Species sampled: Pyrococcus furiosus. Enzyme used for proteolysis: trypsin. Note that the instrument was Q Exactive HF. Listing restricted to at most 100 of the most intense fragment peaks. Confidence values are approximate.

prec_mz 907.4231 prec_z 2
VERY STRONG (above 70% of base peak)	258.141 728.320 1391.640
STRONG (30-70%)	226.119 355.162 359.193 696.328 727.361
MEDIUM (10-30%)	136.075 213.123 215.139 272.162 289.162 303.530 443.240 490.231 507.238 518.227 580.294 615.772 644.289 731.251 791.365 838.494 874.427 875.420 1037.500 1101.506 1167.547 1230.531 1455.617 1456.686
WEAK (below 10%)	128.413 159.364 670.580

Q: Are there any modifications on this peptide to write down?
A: Yes. The peptide carries the following: oxidation on M13.

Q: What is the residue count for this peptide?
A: 16 residues long.

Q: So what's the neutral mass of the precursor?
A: The calculation (m/z − 1.00728) × 2 returns 1812.832 Da.

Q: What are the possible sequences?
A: SGLTPQEYFFHAM[Oxidation]GGR
ID confidence: very strong, 99%

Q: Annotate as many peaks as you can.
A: 136.075 -> Imm-Y, 258.141 -> b(3), 272.162 -> GLT internal, 289.162 -> y(3), 355.162 -> PQE internal, 359.193 -> b(4), 507.238 -> y(5), 518.227 -> PQEY internal, 580.294 -> y(6)-CH4SO, 615.772 -> y(10)++, 644.289 -> y(6), 696.328 -> b(7)-NH3, 727.361 -> y(7)-CH4SO, 728.320 -> y(12)++, 791.365 -> y(7), 874.427 -> y(8)-CH4SO, 875.420 -> p-CH4SO++, 1037.500 -> y(9)-CH4SO, 1101.506 -> y(9), 1230.531 -> y(10)

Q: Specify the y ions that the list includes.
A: y3, y5, y6, y7, y9, y10 and y12.